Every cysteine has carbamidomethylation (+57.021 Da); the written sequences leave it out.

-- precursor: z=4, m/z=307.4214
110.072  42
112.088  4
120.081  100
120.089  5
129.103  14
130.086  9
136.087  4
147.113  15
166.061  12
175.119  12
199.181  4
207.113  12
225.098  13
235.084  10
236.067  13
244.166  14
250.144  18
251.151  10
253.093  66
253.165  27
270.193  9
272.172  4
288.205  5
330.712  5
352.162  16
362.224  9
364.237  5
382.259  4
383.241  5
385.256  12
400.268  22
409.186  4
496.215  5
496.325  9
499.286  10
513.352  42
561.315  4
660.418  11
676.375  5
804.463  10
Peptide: ADHVGSFLRPK (99%)
Modified residues: none; Molecular formula: C55H87N17O15; Share of listed intensity explained: 69%; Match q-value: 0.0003; From protein: Methionine synthase (NCU10020, Q7S0I6); Precursor neutral mass: 1225.656 Da
Identified fragments:
imm(H)	110.072
imm(R-NH3)	112.088
imm(F)	120.081
y1-H2O	129.103
y1-NH3	130.086
y1	147.113
int DH-CO	225.098
y2	244.166
int DH	253.093
int LR	270.193
y5^2+	330.712
int DHV	352.162
y3-H2O	382.259
y3-NH3	383.241
y3	400.268
int DHVG	409.186
y4-NH3	496.325
y4	513.352
y5	660.418
y7	804.463

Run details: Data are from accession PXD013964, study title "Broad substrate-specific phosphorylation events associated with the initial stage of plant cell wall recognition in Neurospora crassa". Organism(s): Neurospora crassa. The sample: strain: FGSC 2489; genotype: wild type; medium: Vogel's salts, pre-grown on 2% sucrose; treatment: D-xylose; dose: 2 mM; time: 2 minute. Proteins were subjected to digestion with trypsin. Recorded on Q Exactive.